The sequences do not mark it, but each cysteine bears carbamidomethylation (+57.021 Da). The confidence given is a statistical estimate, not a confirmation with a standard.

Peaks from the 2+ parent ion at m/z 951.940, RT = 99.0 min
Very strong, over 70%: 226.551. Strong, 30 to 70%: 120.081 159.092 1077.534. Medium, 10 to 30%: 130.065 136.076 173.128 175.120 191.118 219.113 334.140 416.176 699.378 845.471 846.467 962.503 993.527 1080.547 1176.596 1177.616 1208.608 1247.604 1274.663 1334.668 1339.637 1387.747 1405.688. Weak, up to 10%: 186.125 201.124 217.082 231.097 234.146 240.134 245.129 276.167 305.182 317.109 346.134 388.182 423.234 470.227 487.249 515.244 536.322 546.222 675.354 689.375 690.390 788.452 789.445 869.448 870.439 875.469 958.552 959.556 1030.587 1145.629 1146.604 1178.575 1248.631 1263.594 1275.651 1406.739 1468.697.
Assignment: AFDTEMQSFFYLFTR (confident)
Mods: none | Chemical formula: C90H123N19O25S | Monoisotopic mass: 1901.8658 Da | Explained intensity: 31% | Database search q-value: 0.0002 | Precursor neutral mass: 1901.865 Da
Fragment ions: 120.081 immonium F; 1080.547 y8; 1208.608 y9; 136.076 immonium Y; 846.467 y6; 1339.637 y10; 191.118 a2; 175.120 y1; 699.378 y5; 993.527 y7; 219.113 b2; 334.140 b3; 423.234 y3; 276.167 y2; 1468.697 y11; 546.222 b5-H2O; 536.322 y4

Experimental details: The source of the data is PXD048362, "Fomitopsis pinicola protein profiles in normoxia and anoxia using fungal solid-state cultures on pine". The sample derives from Fomitopsis pinicola. The digest was prepared with trypsin. Instrument used: Orbitrap Exploris 480.